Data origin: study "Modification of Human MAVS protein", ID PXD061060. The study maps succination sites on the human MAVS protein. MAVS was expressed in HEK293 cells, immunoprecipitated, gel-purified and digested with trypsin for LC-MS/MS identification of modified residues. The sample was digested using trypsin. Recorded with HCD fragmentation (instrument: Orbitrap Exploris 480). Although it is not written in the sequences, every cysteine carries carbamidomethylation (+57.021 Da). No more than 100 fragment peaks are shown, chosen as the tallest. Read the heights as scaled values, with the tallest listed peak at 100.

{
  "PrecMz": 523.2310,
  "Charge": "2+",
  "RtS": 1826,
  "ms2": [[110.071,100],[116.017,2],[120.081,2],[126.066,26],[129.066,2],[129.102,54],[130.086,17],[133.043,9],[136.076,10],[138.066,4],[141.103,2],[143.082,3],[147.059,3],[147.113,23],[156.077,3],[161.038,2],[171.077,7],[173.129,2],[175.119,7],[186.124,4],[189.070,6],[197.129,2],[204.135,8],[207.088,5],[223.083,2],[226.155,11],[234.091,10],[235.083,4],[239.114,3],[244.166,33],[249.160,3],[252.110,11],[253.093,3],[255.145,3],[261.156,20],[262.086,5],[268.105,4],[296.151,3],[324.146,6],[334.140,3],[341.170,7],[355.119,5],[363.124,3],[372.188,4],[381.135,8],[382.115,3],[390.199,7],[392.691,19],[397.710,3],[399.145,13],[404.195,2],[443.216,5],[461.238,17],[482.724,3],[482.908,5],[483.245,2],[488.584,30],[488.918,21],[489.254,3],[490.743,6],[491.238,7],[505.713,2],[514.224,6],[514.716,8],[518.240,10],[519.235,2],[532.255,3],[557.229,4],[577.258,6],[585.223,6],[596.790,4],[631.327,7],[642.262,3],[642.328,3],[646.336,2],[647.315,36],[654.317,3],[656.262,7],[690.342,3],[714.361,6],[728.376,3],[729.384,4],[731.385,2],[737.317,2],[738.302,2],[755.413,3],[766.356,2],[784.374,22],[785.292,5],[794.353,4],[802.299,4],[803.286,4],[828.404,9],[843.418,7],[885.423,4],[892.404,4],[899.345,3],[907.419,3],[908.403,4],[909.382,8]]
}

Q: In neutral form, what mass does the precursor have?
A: The calculation (m/z − 1.00728) × 2 returns 1044.447 Da.

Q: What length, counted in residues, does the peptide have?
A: 9 residues.

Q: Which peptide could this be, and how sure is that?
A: CTHWAEGGK (almost certain)

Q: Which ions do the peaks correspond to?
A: {"147.11": "y1+", "204.14": "y2+", "261.16": "y3+", "390.20": "y4+", "461.24": "y5+", "647.32": "y6+", "784.37": "y7+", "392.69": "y7++", "885.42": "y8+", "443.22": "y8++", "262.09": "b2+", "399.15": "b3+", "585.22": "b4+", "656.26": "b5+", "899.35": "b8+", "129.10": "y1-H2O+", "130.09": "y1-NH3+", "186.12": "y2-H2O+", "372.19": "y4-H2O+", "381.14": "b3-H2O+", "133.04": "a1+", "234.09": "a2+", "557.23": "a4+", "514.22": "prec-H2O++", "514.72": "prec-NH3++", "239.11": "TH internal", "296.15": "HW-CO internal", "324.15": "HW internal", "110.07": "imm(H)"}